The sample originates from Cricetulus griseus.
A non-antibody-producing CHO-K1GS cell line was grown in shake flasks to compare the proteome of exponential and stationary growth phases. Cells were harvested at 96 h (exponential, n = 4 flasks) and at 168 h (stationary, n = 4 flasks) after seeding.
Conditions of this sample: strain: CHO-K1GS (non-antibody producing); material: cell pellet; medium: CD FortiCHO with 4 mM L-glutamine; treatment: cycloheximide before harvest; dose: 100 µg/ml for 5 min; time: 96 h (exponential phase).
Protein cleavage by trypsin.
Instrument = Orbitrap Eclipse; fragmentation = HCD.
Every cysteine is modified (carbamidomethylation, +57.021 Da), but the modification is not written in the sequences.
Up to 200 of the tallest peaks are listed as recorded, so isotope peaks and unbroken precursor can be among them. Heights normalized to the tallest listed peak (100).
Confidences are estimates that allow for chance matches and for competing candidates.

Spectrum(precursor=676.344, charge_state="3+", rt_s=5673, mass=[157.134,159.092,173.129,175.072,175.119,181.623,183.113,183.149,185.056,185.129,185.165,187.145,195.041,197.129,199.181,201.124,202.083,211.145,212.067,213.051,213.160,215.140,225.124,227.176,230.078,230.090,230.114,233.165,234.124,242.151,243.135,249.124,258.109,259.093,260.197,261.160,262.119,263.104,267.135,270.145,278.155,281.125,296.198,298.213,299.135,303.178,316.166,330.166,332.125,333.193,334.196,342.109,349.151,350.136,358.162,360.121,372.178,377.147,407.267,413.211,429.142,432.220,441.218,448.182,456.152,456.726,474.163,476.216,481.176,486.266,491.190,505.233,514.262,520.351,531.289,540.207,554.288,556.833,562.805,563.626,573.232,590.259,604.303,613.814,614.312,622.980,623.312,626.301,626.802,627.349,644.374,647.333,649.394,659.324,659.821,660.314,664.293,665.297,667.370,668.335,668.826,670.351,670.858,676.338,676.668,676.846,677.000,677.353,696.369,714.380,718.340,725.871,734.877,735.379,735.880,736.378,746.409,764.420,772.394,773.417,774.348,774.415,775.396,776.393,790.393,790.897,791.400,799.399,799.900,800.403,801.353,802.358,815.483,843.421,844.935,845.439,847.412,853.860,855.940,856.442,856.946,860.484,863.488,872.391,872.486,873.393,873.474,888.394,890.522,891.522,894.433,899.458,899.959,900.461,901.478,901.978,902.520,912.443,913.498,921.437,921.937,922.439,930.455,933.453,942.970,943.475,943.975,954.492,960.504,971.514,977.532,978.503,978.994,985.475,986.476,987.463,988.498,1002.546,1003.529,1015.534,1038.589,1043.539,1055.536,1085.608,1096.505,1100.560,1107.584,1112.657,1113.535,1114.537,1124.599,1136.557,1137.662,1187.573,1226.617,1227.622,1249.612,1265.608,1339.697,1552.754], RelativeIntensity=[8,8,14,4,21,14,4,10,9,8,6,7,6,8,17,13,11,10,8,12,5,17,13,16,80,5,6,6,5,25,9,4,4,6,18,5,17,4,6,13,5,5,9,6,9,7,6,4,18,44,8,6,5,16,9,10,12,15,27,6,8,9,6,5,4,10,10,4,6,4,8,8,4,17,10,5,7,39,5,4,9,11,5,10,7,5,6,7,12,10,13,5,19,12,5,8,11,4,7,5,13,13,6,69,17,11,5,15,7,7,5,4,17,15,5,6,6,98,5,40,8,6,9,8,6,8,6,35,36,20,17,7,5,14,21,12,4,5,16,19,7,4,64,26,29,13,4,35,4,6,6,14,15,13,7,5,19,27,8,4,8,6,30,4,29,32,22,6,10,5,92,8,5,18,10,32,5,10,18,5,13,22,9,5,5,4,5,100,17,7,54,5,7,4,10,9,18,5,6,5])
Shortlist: {"AASSLEELLQIAHSEDWK": "very strong, 99%"}
Modified residues: none; Theoretical neutral mass: 2026.0007 Da
Peak annotations: 159.092 (W immonium); 230.114 (b3); 299.135 (b4-H2O); 316.166 (y2-NH3); 333.193 (y2); 334.196 (y2 13C); 613.814 (y10^2); 614.312 (y10^2 13C); 664.293 (y5); 665.297 (y5 13C); 670.351 (y11^2); 670.858 (y11^2 13C); 676.338 (parent^3); 676.668 (parent^3 13C); 677.000 (parent^3 13C2); 734.877 (y12^2); 735.379 (y12^2 13C); 735.880 (y12^2 13C2); 736.378 (y12^2 13C3); 799.399 (y13^2); 799.900 (y13^2 13C); 800.403 (y13^2 13C2); 801.353 (y6); 802.358 (y6 13C); 855.940 (y14^2); 856.442 (y14^2 13C); 856.946 (y14^2 13C2); 872.391 (y7); 873.393 (y7 13C); 899.458 (y15^2); 899.959 (y15^2 13C); 900.461 (y15^2 13C2); 942.970 (y16^2); 943.475 (y16^2 13C); 943.975 (y16^2 13C2); 985.475 (y8); 986.476 (y8 13C); 1096.505 (y9-NH3); 1113.535 (y9); 1114.537 (y9 13C); 1226.617 (y10); 1227.622 (y10 13C); 1339.697 (y11)
Probable second peptide in the scan: RLEDLSESIVNDFAYMK/3 at m/z 677.34, with 278.155 (y2); 441.218 (y3); 514.262 (b4); 627.349 (b5); 659.324 (y5); 714.380 (b6); 774.348 (y6); 843.421 (b7); 888.394 (y7); 930.455 (b8); 987.463 (y8); 1043.539 (b9); 1187.573 (y10)